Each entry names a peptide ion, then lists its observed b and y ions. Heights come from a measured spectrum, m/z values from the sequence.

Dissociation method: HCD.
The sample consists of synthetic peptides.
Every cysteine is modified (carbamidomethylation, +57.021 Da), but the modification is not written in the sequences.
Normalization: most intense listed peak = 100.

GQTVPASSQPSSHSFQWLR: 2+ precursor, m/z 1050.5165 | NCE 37
- (175.119, 19%) = y1
- (186.087, 62%) = b2
- (287.135, 58%) = b3
- (288.203, 3%) = y2
- (474.282, 11%) = y3
- (602.341, 4%) = y4
- (622.812, 5%) = y10²⁺
- (749.409, 5%) = y5
- (836.441, 24%) = y6
- (857.918, 5%) = y15²⁺
- (973.500, 15%) = y7
- (1060.532, 10%) = y8
- (1147.564, 13%) = y9
- (1244.617, 100%) = y10
- (1372.676, 5%) = y11
- (1459.708, 11%) = y12
- (1546.740, 12%) = y13
- (1617.777, 3%) = y14
- (1714.830, 81%) = y15

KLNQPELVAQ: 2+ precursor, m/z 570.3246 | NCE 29
- (147.076, 81%) = y1
- (218.114, 77%) = y2
- (242.186, 1%) = b2
- (317.182, 5%) = y3
- (355.695, 13%) = b6²⁺
- (356.229, 2%) = b3
- (412.237, 23%) = b7²⁺
- (461.771, 24%) = b8²⁺
- (484.288, 16%) = b4
- (497.290, 15%) = b9²⁺
- (581.341, 1%) = b5
- (656.361, 9%) = y6
- (710.383, 25%) = b6
- (823.467, 77%) = b7
- (922.536, 100%) = b8
- (993.573, 65%) = b9

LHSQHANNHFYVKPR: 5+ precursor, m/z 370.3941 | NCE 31
- (136.589, 9%) = y2²⁺
- (175.119, 46%) = y1
- (250.171, 2%) = y4²⁺
- (251.150, 27%) = b2
- (272.172, 100%) = y2
- (302.154, 3%) = b5²⁺
- (316.180, 3%) = y7³⁺
- (331.703, 8%) = y5²⁺
- (337.672, 2%) = b6²⁺
- (338.182, 3%) = b3
- (347.165, 5%) = b9³⁺
- (394.694, 4%) = b7²⁺
- (396.188, 4%) = b10³⁺
- (400.267, 32%) = y3
- (405.237, 8%) = y6²⁺
- (415.888, 2%) = y10³⁺
- (451.715, 7%) = b8²⁺
- (461.574, 3%) = y11³⁺
- (466.241, 2%) = b4
- (473.767, 6%) = y7²⁺
- (499.335, 40%) = y4
- (520.244, 21%) = b9²⁺
- (530.788, 2%) = y8²⁺
- (587.809, 2%) = y9²⁺
- (593.779, 5%) = b10²⁺
- (603.300, 1%) = b5
- (623.328, 3%) = y10²⁺
- (662.398, 33%) = y5
- (674.337, 2%) = b6
- (675.310, 3%) = b11²⁺
- (788.380, 2%) = b7
- (809.467, 12%) = y6
- (902.423, 5%) = b8

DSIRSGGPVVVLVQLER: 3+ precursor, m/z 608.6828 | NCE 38
- (175.119, 39%) = y1
- (203.066, 1%) = b2
- (304.162, 12%) = y2
- (322.690, 1%) = y5²⁺
- (337.167, 2%) = b7²⁺
- (385.693, 22%) = b8²⁺
- (417.246, 22%) = y3
- (435.227, 13%) = b9²⁺
- (472.251, 5%) = b4
- (484.762, 11%) = b10²⁺
- (534.296, 1%) = b11²⁺
- (545.304, 49%) = y4
- (616.305, 1%) = b6
- (644.373, 100%) = y5
- (673.326, 67%) = b7
- (757.457, 90%) = y6
- (770.379, 5%) = b8
- (856.525, 50%) = y7
- (869.448, 98%) = b9
- (955.594, 19%) = y8
- (968.516, 67%) = b10
- (1054.662, 1%) = y9
- (1067.584, 20%) = b11
- (1180.668, 2%) = b12

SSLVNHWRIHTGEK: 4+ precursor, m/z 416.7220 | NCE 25
- (147.113, 11%) = y1
- (175.071, 18%) = b2
- (426.555, 13%) = y10³⁺
- (434.225, 3%) = y4
- (459.578, 45%) = y11³⁺
- (497.272, 100%) = y12³⁺
- (513.778, 13%) = y8²⁺
- (526.283, 58%) = y13³⁺
- (582.307, 13%) = y9²⁺
- (639.329, 39%) = y10²⁺
- (688.863, 26%) = y11²⁺